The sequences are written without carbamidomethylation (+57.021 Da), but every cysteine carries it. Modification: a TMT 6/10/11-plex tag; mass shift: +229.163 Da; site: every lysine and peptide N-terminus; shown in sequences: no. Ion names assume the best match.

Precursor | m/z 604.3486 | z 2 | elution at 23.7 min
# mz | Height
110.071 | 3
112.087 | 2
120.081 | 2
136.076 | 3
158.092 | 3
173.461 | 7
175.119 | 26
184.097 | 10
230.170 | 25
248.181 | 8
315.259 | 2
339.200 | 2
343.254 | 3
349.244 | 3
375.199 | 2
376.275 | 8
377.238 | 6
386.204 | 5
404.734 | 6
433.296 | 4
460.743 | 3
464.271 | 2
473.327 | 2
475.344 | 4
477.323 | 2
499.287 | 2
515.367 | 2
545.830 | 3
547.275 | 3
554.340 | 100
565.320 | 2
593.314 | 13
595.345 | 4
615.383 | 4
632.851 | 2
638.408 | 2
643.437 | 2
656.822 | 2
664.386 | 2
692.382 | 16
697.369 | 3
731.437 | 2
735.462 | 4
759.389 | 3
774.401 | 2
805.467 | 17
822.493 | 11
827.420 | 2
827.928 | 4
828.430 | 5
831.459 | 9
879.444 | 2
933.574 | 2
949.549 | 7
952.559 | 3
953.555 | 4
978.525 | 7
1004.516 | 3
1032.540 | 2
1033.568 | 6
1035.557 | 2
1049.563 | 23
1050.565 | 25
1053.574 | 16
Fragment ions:
- y1 +R, 175.119
- y5, 615.383
- b2 +YA, 464.271
- b3 +E, 593.314
- b4 +V, 692.382
- b5 +L, 805.467
- y1-NH3, 158.092
- y3-NH3, 386.204
- y4-NH3, 499.287
- a3, 565.320
- a4, 664.386
- parent-H2O(2+), 595.345
- R-NH3 immonium, 112.087
- Y immonium, 136.076
- whole tag, 230.170
Hits:
1. YAEVLDLR, probability 95%
Mods: only the fixed ones | Molecular formula: C52[13C]4H91N12[15N]O16 | Mass error: +1.3 ppm | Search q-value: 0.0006 | Source protein: DNA-directed RNA polymerase I subunit RPA1 (POLR1A, O95602) | Position in protein: 1591-1598 | Neutral mass: 1206.683 Da

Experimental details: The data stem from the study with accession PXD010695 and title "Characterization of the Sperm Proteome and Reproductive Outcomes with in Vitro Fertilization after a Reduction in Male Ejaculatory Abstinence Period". Species of origin: Homo sapiens. Experimental condition: material: sperm from semen; clinical group: normal. Protease for the digest: trypsin. The instrument was Orbitrap Fusion, and the fragmentation method was HCD.